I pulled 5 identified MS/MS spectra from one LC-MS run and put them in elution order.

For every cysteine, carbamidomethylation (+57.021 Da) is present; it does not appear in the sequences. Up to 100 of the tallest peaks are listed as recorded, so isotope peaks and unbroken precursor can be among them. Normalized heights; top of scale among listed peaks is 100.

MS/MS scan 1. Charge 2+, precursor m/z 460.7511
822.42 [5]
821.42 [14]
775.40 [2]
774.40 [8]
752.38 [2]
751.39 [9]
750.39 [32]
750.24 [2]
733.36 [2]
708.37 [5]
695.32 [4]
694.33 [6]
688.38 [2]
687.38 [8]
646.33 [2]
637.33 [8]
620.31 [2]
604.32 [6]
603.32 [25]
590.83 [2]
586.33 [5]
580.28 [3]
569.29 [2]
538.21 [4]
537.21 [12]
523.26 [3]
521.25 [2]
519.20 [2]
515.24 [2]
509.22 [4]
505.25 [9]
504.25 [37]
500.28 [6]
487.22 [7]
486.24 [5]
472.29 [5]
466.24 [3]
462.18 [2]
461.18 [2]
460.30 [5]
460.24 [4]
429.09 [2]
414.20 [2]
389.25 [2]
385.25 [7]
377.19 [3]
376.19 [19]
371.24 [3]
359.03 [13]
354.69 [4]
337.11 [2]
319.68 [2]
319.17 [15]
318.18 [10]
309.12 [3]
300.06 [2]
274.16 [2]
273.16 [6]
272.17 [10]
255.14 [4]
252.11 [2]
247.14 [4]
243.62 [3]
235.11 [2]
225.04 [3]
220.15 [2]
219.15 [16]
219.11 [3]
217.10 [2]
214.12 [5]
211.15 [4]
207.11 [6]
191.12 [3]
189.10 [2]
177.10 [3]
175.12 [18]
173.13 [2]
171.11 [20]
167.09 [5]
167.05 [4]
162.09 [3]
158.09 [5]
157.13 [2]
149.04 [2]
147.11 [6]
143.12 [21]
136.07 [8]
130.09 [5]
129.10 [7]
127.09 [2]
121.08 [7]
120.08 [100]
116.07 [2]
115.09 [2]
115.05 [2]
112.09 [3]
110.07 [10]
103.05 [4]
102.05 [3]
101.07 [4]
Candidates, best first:
#1 VAFVQGGSR (very strong, 99%)
Matched peaks: immonium F = 120.08; y5 = 504.25; y7 = 750.39; y6 = 603.32; a2 = 143.12; b2 = 171.11; y4 = 376.19; y1 = 175.12; int FV-CO = 219.15; y3 = 319.17; y8 = 821.42; b3 = 318.18; y7+i = 751.39; y5+i = 505.25; immonium F+i = 121.08; y5-NH3 = 487.22; y6+i = 604.32; y1-NH3 = 158.09; y5-H2O = 486.24; int FV = 247.14; immonium Q = 101.07; int AF-CO = 191.12; int AF = 219.11; immonium R-NH3 = 112.09; y4+i = 377.19; y5-H2O^2 = 243.62; y7-NH3 = 733.36; int FV-CO+i = 220.15; int GG = 115.05

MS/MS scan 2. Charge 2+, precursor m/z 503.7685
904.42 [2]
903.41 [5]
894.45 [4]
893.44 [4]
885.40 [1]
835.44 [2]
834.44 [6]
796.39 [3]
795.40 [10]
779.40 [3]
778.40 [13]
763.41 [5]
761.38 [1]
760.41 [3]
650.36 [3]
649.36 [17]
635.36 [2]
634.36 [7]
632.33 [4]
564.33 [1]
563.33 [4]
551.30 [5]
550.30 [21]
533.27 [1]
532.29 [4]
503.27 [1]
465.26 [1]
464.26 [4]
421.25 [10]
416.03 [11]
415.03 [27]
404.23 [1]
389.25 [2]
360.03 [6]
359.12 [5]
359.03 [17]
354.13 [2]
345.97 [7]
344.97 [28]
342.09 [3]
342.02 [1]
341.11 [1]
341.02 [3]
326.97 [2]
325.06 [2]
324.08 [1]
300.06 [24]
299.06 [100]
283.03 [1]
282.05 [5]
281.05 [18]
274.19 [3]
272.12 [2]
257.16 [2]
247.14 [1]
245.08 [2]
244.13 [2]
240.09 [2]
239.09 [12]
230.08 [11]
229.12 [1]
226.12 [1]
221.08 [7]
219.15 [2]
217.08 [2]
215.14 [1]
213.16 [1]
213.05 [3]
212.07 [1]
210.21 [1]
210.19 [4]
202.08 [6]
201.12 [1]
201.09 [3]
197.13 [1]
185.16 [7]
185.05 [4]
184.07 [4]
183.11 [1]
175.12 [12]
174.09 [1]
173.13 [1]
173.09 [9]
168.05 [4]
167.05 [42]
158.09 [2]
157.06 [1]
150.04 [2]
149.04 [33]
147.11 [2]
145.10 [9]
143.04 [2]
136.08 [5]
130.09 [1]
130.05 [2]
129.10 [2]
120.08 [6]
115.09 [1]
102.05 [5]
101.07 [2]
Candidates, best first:
#1 TAAEAVFAAR (strong, 90%)
Matched peaks: y1 = 175.12; b2 = 173.09; a2 = 145.10; y6 = 634.36; y8 = 834.44; immonium F = 120.08; immonium E = 102.05; y7 = 763.41; y5 = 563.33; y4 = 464.26; y6+i = 635.36; y8+i = 835.44; y1-NH3 = 158.09; b3 = 244.13; b3-H2O = 226.12; y5+i = 564.33; b2+i = 174.09; y4+i = 465.26; b8 = 761.38

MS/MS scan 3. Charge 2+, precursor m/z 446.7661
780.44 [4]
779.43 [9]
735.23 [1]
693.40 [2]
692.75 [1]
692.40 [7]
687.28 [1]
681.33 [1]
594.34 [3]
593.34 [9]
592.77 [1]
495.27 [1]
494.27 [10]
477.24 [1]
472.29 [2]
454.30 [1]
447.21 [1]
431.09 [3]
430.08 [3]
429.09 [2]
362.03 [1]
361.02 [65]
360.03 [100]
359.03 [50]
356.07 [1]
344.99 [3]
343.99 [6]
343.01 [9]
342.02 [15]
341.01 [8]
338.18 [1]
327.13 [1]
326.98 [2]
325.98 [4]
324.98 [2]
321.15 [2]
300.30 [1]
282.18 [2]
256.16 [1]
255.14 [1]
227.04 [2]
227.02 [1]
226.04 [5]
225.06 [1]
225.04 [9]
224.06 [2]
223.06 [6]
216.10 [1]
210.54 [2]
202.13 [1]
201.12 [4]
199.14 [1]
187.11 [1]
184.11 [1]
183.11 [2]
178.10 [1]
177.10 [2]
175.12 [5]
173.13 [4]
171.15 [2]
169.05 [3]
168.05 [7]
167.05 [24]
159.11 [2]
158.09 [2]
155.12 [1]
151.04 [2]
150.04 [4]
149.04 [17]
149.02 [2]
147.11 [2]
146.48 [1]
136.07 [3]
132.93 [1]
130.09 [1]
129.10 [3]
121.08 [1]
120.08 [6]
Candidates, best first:
#1 ISVVGVYR (strong, 90%)
Matched peaks: y4 = 494.27; y5 = 593.34; y7 = 779.43; y6 = 692.40; y1 = 175.12; a2 = 173.13; y7+i = 780.44; b2 = 201.12; y5+i = 594.34; immonium Y = 136.07; b3-H2O = 282.18; y2-NH3 = 321.15; b2-H2O = 183.11; y6+i = 693.40; y1-NH3 = 158.09; y4+i = 495.27; y2 = 338.18; b2+i = 202.13; y4-NH3 = 477.24

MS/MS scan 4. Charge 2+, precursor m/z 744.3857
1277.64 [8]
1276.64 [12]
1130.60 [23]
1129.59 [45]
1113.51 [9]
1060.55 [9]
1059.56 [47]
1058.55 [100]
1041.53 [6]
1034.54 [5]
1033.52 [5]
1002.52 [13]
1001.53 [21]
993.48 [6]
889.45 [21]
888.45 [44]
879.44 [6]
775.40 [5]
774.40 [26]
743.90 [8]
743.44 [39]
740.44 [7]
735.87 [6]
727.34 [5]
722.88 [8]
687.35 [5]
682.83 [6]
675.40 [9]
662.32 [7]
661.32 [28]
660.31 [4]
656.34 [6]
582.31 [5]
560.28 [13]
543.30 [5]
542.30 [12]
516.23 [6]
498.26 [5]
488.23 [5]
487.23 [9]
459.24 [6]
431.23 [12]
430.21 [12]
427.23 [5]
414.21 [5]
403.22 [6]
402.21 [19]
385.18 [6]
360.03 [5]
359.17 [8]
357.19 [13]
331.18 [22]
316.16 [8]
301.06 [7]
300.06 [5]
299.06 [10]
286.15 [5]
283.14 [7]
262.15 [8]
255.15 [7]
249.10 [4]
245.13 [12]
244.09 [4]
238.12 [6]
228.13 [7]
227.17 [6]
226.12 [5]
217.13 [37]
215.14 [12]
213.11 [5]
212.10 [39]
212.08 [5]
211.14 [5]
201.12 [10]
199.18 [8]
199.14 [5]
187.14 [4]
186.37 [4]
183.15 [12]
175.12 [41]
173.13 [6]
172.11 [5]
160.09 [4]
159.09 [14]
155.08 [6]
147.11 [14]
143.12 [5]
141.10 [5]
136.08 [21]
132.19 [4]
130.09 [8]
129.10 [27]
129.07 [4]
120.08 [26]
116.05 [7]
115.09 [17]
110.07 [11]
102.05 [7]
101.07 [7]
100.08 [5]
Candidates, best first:
#1 GGPFAGLNLTEQQR (very strong, 99%)
Matched peaks: y9 = 1058.55; y9+i = 1059.56; y10 = 1129.59; y7 = 888.45; y1 = 175.12; b3 = 212.10; int PF-CO = 217.13; y5 = 661.32; y6 = 774.40; immonium F = 120.08; y10+i = 1130.60; a4 = 331.18; y7+i = 889.45; y8 = 1001.53; a5 = 402.21; y8+i = 1002.52; y4 = 560.28; int LT = 215.14; int PF = 245.13; b5 = 430.21; y3 = 431.23; y11 = 1276.64; b6 = 487.23; y11+i = 1277.64; int PFA = 316.16; b4 = 359.17; immonium E = 102.05; int LN = 228.13; y5+i = 662.32; immonium Q = 101.07; a5+i = 403.22; int GP = 155.08; precursor-NH3^2 = 735.87; y9-NH3 = 1041.53; a6 = 459.24; y12^2 = 687.35; y6+i = 775.40; y3-NH3 = 414.21; y2-NH3 = 286.15; b3+i = 213.11; b6+i = 488.23; int LT-CO = 187.14; int AG = 129.07

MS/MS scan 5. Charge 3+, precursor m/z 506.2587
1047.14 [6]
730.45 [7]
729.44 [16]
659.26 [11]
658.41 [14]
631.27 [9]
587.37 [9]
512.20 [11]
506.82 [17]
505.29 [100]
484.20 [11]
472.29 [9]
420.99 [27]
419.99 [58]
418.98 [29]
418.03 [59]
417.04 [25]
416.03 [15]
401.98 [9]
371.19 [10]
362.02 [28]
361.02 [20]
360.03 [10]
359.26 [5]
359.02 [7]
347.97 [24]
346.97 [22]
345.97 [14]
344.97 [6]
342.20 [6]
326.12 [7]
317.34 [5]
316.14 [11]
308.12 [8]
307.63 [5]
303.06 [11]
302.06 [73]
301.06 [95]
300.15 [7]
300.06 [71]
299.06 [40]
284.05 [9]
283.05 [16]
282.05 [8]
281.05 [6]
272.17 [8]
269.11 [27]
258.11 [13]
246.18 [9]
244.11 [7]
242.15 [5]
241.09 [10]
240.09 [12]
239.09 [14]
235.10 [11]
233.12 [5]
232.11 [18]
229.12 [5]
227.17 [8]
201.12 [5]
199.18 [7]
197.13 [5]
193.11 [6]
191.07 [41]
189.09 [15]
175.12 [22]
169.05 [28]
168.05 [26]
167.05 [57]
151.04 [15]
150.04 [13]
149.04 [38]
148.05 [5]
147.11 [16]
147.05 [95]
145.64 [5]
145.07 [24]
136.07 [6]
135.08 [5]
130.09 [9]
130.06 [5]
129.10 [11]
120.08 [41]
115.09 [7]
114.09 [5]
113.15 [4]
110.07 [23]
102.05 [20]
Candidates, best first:
#1 HMGWFEAADLIVK (strong, 90%)
Matched peaks: immonium F = 120.08; b2 = 269.11; immonium H = 110.07; immonium E = 102.05; y7 = 729.44; y1 = 147.11; y6 = 658.41; a4 = 484.20; b4 = 512.20; y1-H2O = 129.10; b5 = 659.26; y2 = 246.18; y5 = 587.37; a5 = 631.27; y1-NH3 = 130.09; b3-H2O = 308.12; y7+i = 730.45; b3 = 326.12; y3 = 359.26

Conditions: The proteins were cleaved with trypsin. Data were collected on Q Exactive HF-X.